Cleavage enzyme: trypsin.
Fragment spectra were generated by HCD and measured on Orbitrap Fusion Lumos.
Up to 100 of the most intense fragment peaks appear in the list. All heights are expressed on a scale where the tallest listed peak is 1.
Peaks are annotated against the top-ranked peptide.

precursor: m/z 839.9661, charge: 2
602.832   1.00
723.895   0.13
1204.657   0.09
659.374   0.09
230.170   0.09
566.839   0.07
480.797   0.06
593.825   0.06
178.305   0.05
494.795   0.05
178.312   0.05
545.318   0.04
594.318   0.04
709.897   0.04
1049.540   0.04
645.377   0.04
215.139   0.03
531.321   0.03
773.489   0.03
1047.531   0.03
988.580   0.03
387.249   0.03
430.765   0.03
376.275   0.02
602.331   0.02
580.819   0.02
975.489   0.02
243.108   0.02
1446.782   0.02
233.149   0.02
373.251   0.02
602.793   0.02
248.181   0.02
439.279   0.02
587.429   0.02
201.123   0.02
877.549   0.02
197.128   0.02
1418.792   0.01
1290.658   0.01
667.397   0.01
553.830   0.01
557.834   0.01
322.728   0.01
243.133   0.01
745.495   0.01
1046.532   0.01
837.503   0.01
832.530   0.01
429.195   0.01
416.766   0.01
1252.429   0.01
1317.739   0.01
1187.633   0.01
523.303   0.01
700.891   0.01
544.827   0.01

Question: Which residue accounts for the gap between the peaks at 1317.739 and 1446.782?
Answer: Peak-to-peak difference 129.043; matches glutamate (E), residue mass 129.043.

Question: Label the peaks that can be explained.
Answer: 602.832 is b7²⁺, 723.895 is b9²⁺, 1204.657 is b7, 659.374 is b8²⁺, 230.170 is intact tag, 593.825 is b7-H2O²⁺, 494.795 is b5²⁺, 545.318 is b6²⁺, 594.318 is b7-NH3²⁺, 215.139 is y2-H2O, 773.489 is b3, 988.580 is b5, 1446.782 is b9, 233.149 is y2, 587.429 is b1, 1418.792 is a9, 243.133 is int(IE), 745.495 is a3, 1317.739 is b8, 1187.633 is b7-NH3

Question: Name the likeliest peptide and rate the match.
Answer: (tmt)-K(tmt)GESQTDIEIT
Conf.: near certain